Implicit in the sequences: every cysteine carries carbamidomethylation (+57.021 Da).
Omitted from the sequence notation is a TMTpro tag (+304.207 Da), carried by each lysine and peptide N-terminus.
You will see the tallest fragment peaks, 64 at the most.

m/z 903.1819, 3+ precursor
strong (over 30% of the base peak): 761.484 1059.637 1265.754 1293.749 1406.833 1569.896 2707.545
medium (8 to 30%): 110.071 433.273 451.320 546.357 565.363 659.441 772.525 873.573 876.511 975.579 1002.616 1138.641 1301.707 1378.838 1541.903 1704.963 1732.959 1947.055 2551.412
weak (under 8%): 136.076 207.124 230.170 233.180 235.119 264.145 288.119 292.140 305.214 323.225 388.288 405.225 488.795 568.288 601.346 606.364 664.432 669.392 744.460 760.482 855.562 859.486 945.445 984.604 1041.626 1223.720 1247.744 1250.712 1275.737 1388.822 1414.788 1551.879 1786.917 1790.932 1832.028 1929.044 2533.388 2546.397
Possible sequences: {"QLLLTEGPHLYYVDPVNK": "99%"}
Mods: only the fixed ones; Formula: C114[13C]14H201N25[15N]4O34; Error: -0.1 ppm; Intensity explained: 89%; Backbone bonds with an ion: 16 of 17; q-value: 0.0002; Protein match: 3-phosphoinositide-dependent protein kinase 1 (Pdpk1, O55173); Position in protein: 478-495; Organism: Rattus norvegicus; Measured neutral mass: 2706.524 Da
Marked peaks: 451.32 y1; 565.36 y2; 664.43 y3; 761.48 y4; 876.51 y5; 975.58 y6; 1138.64 y7; 1301.71 y8; 1414.79 y9; 433.27 b1; 546.36 b2; 659.44 b3; 772.53 b4; 873.57 b5; 1002.62 b6; 1059.64 b7; 1293.75 b9; 1406.83 b10; 1569.90 b11; 1732.96 b12; 1832.03 b13; 1947.06 b14; 744.46 y4-NH3; 859.49 y5-NH3; 855.56 b5-H2O; 984.60 b6-H2O; 1041.63 b7-H2O; 1275.74 b9-H2O; 1388.82 b10-H2O; 1929.04 b14-H2O; 1265.75 a9; 1378.84 a10; 1541.90 a11; 1704.96 a12; 2707.55 parent; 207.12 int. PH-CO; 235.12 int. PH; 288.12 int. TEG; 292.14 int. GPH; 405.23 int. GPHL; 110.07 imm(H); 136.08 imm(Y); 305.21 intact tag

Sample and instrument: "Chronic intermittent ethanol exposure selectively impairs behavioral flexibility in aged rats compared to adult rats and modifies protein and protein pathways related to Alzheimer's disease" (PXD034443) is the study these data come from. Sample source (organism): Rattus norvegicus. Experimental condition: material: hippocampus; time: young adult (8 weeks old at start); tmt mix: ethanol gavage and water gavage rats; fraction: 9. The proteins underwent trypsin digestion. Instrument | Q Exactive HF.